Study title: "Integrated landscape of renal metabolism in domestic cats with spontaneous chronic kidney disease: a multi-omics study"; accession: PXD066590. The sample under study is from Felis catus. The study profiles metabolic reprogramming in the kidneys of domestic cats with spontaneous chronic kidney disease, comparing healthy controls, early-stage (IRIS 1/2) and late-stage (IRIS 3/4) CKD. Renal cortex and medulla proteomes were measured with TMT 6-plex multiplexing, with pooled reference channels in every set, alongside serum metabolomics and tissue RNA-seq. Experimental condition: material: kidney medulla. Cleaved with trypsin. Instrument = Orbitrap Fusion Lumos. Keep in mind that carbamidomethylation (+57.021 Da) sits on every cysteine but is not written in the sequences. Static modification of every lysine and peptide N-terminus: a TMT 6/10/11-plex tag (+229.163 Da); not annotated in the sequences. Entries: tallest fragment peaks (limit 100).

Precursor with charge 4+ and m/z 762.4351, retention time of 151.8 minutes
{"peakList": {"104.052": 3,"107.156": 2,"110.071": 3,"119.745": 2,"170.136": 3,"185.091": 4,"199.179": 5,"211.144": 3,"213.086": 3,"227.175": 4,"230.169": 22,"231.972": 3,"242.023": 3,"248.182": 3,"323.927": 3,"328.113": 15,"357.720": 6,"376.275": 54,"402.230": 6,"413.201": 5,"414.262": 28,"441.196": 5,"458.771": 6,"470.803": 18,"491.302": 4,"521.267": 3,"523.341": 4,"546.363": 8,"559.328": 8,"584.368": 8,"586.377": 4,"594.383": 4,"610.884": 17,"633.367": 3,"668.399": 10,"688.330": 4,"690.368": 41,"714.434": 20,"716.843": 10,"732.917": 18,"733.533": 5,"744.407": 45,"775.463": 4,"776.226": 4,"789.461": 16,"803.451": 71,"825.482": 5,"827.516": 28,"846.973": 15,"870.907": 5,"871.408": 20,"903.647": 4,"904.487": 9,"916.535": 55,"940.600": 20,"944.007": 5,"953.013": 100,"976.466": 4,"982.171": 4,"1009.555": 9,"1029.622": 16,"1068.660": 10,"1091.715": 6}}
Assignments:
  376.275 y1
  733.533 y2
  1091.715 y6
  546.363 y6^2
  610.884 y7^2
  668.399 y8^2
  732.917 y9^2
  789.461 y10^2
  846.973 y11^2
  904.487 y12^2
  953.013 y13^2
  1009.555 y14^2
  559.328 b3
  690.368 b4
  803.451 b5
  916.535 b6
  1029.622 b7
  944.007 y13-H2O^2
  775.463 a5
  185.091 int(PD-CO)
  199.179 int(II-CO)
  211.144 int(LP)
  213.086 int(PD)
  227.175 int(II)
  328.113 int(PDD)
  441.196 int(LPDD)
  104.052 imm(M)
  230.169 whole tag
What it could be:
1) ELSMIILLPDDIEDESTGLKK (99%)
PTMs: only the fixed ones; Chemical formula: C127[13C]12H235N26[15N]3O43S; Calculated mass: 3045.7128 Da; Precursor error: -0.5 ppm; Intensity explained: 64%; Cleavages seen: 15 of 20; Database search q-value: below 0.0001; Source protein: Serpin domain-containing protein (SERPINB1, A0ABI7ZJH1)